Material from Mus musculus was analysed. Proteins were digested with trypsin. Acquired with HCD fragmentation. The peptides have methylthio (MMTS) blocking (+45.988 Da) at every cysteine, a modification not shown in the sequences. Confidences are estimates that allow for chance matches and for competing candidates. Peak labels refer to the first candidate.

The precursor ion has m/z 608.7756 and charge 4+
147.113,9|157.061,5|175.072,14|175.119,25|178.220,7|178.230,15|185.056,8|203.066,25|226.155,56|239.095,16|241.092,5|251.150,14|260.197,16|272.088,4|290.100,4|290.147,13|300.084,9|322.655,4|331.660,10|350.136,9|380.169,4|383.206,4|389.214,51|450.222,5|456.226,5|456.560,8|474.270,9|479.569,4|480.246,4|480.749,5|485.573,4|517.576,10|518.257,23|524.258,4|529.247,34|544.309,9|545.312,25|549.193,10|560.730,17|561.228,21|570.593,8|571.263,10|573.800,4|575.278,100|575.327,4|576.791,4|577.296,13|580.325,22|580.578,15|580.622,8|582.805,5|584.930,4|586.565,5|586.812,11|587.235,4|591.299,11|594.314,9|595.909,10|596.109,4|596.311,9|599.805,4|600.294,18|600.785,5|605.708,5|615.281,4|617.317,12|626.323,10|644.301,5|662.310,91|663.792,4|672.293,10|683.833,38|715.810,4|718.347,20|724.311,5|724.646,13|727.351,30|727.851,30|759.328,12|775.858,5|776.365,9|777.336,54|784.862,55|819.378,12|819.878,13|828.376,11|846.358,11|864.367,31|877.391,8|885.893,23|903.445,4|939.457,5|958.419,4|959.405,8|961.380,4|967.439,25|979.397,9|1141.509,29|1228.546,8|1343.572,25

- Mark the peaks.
  y1 at 175.12; y2 at 290.15; y3 at 389.21; y4 at 518.26; y5 at 575.28; y6 at 662.31; y6^2+ at 331.66; y7 at 777.34; y8 at 864.37; y9 at 979.40; b2 at 226.16; b11^2+ at 582.81; b12^2+ at 626.32; b13^2+ at 683.83; b13^3+ at 456.23; b14^2+ at 727.35; b15^2+ at 784.86; b16^2+ at 828.38; b17^2+ at 885.89; y6-H2O at 644.30; y6-H2O^2+ at 322.66; y7-H2O at 759.33; y7-H2O^2+ at 380.17; y8-H2O at 846.36; y9-H2O at 961.38; b11-H2O^2+ at 573.80; b12-H2O^2+ at 617.32; b14-H2O^2+ at 718.35; b15-H2O^2+ at 775.86; b16-H2O^2+ at 819.38; internal SS-H2O at 157.06; internal SS at 175.07; internal SD-H2O at 185.06; internal SD at 203.07; internal SSD-H2O at 272.09; internal SSD at 290.10; internal PER at 383.21; b13^3+ 13C at 456.56; b14^2+ 13C at 727.85; b16-H2O^2+ 13C at 819.88

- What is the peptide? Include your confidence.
  PKPERPPSTSSSDSDSDSGEVDR
ID confidence: 99%